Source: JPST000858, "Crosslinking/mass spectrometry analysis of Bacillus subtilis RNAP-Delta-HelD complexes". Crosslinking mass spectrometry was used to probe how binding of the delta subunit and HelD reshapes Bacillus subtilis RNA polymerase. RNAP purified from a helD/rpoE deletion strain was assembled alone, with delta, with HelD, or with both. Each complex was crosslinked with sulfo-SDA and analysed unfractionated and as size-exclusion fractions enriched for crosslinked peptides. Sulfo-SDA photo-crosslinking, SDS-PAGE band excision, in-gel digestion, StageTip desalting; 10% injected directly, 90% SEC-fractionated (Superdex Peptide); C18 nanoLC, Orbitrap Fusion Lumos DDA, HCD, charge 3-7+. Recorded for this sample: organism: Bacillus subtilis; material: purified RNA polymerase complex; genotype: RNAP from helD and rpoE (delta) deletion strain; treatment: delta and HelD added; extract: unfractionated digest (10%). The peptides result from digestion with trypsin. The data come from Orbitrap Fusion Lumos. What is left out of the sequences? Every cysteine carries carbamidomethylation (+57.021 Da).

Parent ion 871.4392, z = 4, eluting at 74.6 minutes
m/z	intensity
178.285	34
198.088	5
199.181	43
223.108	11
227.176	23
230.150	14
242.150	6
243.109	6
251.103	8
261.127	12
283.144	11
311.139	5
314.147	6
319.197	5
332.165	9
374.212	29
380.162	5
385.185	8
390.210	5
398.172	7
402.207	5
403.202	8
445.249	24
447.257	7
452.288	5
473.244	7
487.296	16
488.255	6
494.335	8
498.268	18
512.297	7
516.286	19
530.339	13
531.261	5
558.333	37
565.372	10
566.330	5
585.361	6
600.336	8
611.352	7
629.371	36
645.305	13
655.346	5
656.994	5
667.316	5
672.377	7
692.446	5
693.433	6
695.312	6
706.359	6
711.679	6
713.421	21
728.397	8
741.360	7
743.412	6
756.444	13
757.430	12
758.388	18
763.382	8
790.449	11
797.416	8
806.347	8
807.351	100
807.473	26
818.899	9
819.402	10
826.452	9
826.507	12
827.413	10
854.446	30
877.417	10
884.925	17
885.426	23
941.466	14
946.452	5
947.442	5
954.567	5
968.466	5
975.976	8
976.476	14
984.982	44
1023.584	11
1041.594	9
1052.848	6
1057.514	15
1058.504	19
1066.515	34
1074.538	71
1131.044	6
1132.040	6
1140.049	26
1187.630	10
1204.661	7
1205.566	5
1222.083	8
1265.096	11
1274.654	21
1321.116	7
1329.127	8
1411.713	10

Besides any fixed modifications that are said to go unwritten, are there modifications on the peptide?
None.

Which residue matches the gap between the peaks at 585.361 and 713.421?
They sit 128.060 apart, and that matches glutamine (Q) (residue mass 128.059).

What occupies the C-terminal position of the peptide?
Lysine, i.e. K.

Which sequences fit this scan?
{"LITKEQIQSYFYSLDQNHSIPNRMEQTAK": "very strong"}

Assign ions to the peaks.
  319.197 y3
  447.257 y4
  1074.538 y9
  1187.630 y10
  1274.654 y11
  1411.713 y12
  706.359 y12++
  763.382 y13++
  827.413 y14++
  884.925 y15++
  941.466 y16++
  984.982 y17++
  656.994 y17+++
  1066.515 y18++
  1140.049 y19++
  1265.096 y21++
  1329.127 y22++
  227.176 b2
  585.361 b5
  713.421 b6
  826.507 b7
  954.567 b8
  1041.594 b9
  1204.661 b10
  1057.514 y9-NH3
  818.899 y14-NH3++
  975.976 y17-H2O++
  976.476 y17-NH3++
  1131.044 y19-H2O++
  1023.584 b9-H2O
  512.297 b9-H2O++
  199.181 a2
  380.162 SYF-H2O internal
  398.172 SYF internal
  819.402 y14-NH3++ M+1
  885.426 y15++ M+1